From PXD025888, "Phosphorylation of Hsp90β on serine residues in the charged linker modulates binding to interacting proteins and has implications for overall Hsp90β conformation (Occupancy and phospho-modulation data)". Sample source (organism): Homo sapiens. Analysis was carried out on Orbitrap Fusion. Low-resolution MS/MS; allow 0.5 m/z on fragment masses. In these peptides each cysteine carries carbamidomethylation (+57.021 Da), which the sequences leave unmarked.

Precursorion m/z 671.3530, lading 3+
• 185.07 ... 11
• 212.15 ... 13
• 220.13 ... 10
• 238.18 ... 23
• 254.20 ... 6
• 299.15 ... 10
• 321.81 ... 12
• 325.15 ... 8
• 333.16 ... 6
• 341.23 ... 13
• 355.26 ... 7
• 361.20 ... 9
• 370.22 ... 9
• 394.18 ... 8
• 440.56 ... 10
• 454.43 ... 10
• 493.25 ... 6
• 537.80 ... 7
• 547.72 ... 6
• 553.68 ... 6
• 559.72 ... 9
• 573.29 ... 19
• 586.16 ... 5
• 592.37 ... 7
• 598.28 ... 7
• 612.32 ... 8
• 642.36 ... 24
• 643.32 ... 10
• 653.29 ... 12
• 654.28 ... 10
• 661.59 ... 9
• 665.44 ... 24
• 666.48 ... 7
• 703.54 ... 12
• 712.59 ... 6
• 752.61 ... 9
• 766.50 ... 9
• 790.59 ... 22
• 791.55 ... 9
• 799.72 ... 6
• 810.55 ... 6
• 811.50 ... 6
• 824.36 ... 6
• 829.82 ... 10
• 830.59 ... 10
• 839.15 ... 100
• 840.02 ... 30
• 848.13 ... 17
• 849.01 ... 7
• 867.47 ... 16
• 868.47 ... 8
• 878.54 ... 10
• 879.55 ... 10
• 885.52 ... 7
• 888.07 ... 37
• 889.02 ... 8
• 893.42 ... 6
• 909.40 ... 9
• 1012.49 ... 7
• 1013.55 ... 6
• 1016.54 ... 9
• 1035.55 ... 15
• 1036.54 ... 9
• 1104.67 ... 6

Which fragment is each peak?
254.20 = y2 +VK(+8.01), 341.23 = y3 +S, 454.43 = y4 +I, 665.44 = y6 +PN, 333.16 = y6++, 766.50 = y7 +T, 867.47 = y8 +T, 1035.55 = y10 +PA, 888.07 = y16++, 238.18 = b2 +TK(+8.01), 598.28 = b5 +PPR(+10.01), 810.55 = b7 +PD, 537.80 = b9++ +S(+79.97)P, 573.29 = b10++ +A, 1104.67 = y11-H3PO4, 790.59 = y15-H3PO4++, 220.13 = b2-H2O, 839.15 = y16-H3PO4++ or y15++, 666.48 = y6 13C, 868.47 = y8 13C, 1036.54 = y10 13C

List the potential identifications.
TK(+8.01)PPR(+10.01)PDS(+79.97)PATTPNISVK(+8.01)
Conf.: confident

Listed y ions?
y2, y3, y4, y6, y7, y8, y10 and y16.

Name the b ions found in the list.
b2, b5, b7, b9 and b10.

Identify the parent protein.
ETS-related transcription factor Elf-1 (ELF1, P32519), residues 180 to 197.